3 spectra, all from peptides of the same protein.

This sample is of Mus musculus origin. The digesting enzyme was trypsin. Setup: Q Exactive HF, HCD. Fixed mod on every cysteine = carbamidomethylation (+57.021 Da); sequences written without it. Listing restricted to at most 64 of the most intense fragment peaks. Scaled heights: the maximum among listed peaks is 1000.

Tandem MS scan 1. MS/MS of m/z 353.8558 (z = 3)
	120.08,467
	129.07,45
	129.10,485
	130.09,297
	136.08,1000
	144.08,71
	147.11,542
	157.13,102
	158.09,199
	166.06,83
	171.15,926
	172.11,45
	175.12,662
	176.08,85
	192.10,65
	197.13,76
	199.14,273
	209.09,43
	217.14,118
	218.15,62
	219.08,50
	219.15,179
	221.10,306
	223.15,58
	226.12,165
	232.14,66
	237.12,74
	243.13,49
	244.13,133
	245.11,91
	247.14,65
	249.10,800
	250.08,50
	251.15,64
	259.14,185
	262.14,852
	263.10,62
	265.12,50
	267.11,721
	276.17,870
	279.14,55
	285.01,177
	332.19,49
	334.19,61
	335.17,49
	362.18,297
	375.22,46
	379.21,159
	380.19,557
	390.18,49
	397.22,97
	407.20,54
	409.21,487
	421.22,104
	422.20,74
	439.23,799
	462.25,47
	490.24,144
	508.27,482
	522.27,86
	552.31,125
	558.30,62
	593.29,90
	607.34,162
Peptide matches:
- EHLQLYTR | 99%
Ions assigned: {"imm(Y)": 136.08, "y(1)-17": 158.09, "y(1)": 175.12, "int. YT-28": 237.12, "b(2)-18": 249.10, "int. HL": 251.15, "y(2)-17": 259.14, "int. YT": 265.12, "b(2)": 267.11, "y(2)": 276.17, "b(3)-18": 362.18, "int. HLQ": 379.21, "b(3)": 380.19, "y(3)-18": 421.22, "y(3)-17": 422.20, "y(3)": 439.23, "b(4)-18": 490.24, "y(4)": 552.31}

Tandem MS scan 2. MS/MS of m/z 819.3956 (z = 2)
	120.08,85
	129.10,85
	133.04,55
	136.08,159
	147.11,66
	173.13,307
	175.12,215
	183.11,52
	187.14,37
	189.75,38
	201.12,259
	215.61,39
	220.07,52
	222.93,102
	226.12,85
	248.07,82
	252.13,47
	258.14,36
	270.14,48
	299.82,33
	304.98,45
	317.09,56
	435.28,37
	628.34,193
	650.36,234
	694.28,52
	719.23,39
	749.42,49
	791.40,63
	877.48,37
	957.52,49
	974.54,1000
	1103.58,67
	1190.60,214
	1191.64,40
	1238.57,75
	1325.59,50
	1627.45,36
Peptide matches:
- LSSCSEPQVSQFIR | 99%
Ions assigned: {"imm(F)": 120.08, "imm(C(cam))": 133.04, "a(2)": 173.13, "y(1)": 175.12, "b(2)-18": 183.11, "b(2)": 201.12, "int. SC-28": 220.07, "int. PQ": 226.12, "int. SC": 248.07, "b(3)-18": 270.14, "y(3)": 435.28, "y(5)": 650.36, "y(6)": 749.42, "y(7)": 877.48, "y(8)-17": 957.52, "y(8)": 974.54, "y(9)": 1103.58, "y(10)": 1190.60}

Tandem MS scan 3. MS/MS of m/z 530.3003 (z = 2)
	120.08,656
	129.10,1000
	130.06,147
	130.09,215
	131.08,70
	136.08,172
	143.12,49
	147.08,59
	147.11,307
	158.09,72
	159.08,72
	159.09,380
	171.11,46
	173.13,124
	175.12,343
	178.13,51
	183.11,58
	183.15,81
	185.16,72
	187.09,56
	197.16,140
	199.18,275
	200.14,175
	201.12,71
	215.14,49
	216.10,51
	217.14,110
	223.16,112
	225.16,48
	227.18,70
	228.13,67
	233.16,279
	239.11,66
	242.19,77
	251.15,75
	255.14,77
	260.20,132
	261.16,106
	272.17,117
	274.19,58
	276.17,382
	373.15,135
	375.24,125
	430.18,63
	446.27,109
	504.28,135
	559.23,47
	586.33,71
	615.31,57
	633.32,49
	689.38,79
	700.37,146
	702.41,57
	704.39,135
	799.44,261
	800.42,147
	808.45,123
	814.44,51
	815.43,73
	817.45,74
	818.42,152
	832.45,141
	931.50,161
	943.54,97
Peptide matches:
- KLEGWWLK | 99%
Ions assigned: {"y(1)-18": 129.10, "y(1)-17": 130.09, "y(1)": 147.11, "imm(W)": 159.09, "b(2)-17": 225.16, "b(2)": 242.19, "y(2)": 260.20, "y(3)": 446.27, "y(5)": 689.38, "y(6)": 818.42, "y(7)": 931.50}

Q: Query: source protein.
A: ATP-binding cassette sub-family A member 2 (Abca2, P41234).